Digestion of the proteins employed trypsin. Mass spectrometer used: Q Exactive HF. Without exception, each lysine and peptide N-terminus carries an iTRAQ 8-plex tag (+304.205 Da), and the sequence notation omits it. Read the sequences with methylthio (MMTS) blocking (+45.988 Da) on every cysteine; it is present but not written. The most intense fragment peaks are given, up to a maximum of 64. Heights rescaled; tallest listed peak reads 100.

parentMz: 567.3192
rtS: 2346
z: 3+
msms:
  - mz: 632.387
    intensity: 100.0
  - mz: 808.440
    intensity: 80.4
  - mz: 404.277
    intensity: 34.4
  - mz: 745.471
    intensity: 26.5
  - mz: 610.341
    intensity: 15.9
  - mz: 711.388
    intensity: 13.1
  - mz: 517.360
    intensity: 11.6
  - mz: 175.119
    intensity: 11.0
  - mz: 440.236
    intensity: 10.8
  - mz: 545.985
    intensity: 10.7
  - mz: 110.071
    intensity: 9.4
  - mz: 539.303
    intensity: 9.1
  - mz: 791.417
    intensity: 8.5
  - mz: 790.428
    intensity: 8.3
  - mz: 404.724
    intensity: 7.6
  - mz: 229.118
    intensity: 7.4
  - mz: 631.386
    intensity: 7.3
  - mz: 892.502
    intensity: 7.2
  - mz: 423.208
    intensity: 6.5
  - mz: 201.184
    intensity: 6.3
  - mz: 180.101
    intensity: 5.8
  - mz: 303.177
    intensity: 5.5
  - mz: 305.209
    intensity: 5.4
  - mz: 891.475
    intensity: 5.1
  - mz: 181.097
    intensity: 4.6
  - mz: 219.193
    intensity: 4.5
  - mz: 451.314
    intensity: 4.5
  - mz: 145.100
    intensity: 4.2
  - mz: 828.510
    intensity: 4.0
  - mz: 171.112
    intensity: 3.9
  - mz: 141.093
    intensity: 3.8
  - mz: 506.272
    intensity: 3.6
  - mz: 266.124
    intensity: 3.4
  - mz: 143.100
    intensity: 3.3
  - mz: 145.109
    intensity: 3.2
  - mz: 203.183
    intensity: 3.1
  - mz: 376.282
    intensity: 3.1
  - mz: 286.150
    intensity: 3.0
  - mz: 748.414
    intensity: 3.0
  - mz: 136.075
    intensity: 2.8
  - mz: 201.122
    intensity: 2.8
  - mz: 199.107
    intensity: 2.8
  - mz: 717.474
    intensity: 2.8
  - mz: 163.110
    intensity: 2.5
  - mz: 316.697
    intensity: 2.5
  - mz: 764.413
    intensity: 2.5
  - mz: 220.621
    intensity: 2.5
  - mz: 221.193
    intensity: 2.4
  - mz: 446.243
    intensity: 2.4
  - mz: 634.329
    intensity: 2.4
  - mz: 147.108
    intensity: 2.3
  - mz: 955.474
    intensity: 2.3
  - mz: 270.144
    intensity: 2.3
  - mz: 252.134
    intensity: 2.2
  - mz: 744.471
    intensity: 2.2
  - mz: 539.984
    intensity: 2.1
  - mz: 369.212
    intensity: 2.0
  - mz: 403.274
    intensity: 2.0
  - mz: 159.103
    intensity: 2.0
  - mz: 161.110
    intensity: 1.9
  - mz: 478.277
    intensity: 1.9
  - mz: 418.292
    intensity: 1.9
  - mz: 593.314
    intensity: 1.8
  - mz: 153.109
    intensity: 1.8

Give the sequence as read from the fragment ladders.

At charge 3+, a precursor m/z of 567.3192 gives a neutral mass of 1698.936 Da.

From a start of water plus a proton (19.018), the y ions read from the C-terminal end:
y1 175.119: +156.101 = R
y2 303.177: +128.058 = Q
y3 440.236: +137.059 = H
y4 539.303: +99.067 = V
y5 610.341: +71.038 = A
y6 711.388: +101.047 = T
y7 808.440: +97.052 = P
y8 955.474: +147.034 = M(+15.99)
From the end of the y ladder to the whole peptide (MH+): 744.47 = residues not identified by this step

The b-ion series, read from the N-terminus, with a start of 1.007 (one proton):
b1 404.277: +403.270 = V with the terminal +304.21
b2 517.360: +113.083 = L/I
b3 632.387: +115.027 = D
b4 745.471: +113.084 = L/I
b5 892.502: +147.031 = M(+15.99)

The matched sequence, VLDIM[Oxidation]PTAVHQR, has a theoretical mass of 1698.939 Da. The mass differences alone cannot distinguish L from I.

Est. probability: 99%
Matched peaks:
* 110.071 = immonium H
* 171.112 = int(AV)
* 175.119 = y1
* 181.097 = int(PT-H2O)
* 199.107 = int(PT)
* 201.122 = int(LD-CO)
* 220.621 = y3²⁺
* 229.118 = int(LD)
* 252.134 = int(PTA-H2O)
* 266.124 = int(HQ)
* 270.144 = int(PTA)
* 286.150 = y2-NH3
* 303.177 = y2
* 369.212 = int(PTAV)
* 376.282 = a1
* 404.277 = b1
* 404.724 = y7²⁺
* 423.208 = y3-NH3
* 440.236 = y3
* 506.272 = int(PTAVH)
* 517.360 = b2
* 539.303 = y4
* 545.985 = precursor-CH4SO³⁺
* 593.314 = y5-NH3
* 610.341 = y5
* 632.387 = b3
* 634.329 = int(PTAVHQ)
* 711.388 = y6
* 717.474 = a4
* 745.471 = b4
* 790.428 = y7-H2O
* 791.417 = y7-NH3
* 808.440 = y7
* 828.510 = b5-CH4SO
* 891.475 = y8-CH4SO
* 892.502 = b5
* 955.474 = y8